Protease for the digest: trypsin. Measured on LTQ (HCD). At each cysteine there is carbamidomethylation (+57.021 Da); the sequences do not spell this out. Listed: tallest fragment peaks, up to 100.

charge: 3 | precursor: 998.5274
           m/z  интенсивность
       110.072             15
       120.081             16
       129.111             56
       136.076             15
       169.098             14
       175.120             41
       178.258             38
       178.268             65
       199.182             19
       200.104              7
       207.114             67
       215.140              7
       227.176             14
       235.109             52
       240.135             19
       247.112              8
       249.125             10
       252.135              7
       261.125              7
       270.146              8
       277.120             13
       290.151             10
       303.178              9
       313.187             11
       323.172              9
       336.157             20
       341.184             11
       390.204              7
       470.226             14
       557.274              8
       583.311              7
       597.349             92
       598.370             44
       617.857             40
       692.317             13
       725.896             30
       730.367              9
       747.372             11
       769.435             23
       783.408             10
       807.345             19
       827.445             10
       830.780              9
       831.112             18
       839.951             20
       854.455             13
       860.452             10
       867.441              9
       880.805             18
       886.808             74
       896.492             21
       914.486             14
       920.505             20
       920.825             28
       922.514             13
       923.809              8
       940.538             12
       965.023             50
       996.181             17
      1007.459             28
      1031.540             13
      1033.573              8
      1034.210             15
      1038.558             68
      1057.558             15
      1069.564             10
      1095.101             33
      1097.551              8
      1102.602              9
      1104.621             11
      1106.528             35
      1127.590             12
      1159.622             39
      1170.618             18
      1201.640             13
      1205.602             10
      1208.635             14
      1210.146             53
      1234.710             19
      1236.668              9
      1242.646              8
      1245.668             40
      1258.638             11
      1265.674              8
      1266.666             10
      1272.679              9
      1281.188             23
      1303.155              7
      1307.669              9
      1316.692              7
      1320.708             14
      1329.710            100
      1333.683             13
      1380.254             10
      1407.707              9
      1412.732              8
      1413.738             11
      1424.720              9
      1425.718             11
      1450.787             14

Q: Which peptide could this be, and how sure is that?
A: SFTPAATEIFHLLDTDVGRPLDHVVSR [0.99]

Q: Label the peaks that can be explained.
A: 110.07 is imm H, 120.08 is imm F, 169.10 is PA internal, 175.12 is y1, 199.18 is LL-CO internal, 207.11 is a2, 227.18 is LL internal, 235.11 is b2, 240.14 is PAA internal, 249.13 is FT internal, 252.14 is TPA-H2O internal, 270.15 is TPA internal, 336.16 is b3, 341.18 is TPAA internal, 390.20 is EIF internal, 470.23 is PAATE internal, 557.27 is b6-H2O, 583.31 is PAATEI internal, 597.35 is y5, 617.86 is y11(2+), 725.90 is y13(2+), 783.41 is y14(2+), 839.95 is y15(2+), 886.81 is y24(3+), 896.49 is y16(2+), 922.51 is y8, 965.02 is y17(2+), 1038.56 is y18(2+), 1095.10 is y19(2+), 1159.62 is y20(2+), 1201.64 is y21-NH3(2+), 1210.15 is y21(2+), 1234.71 is y11, 1236.67 is y22-H2O(2+), 1245.67 is y22(2+), 1258.64 is b23-H2O(2+), 1272.68 is y23-NH3(2+), 1281.19 is y23(2+), 1320.71 is y24-H2O(2+), 1329.71 is y24(2+), 1450.79 is y13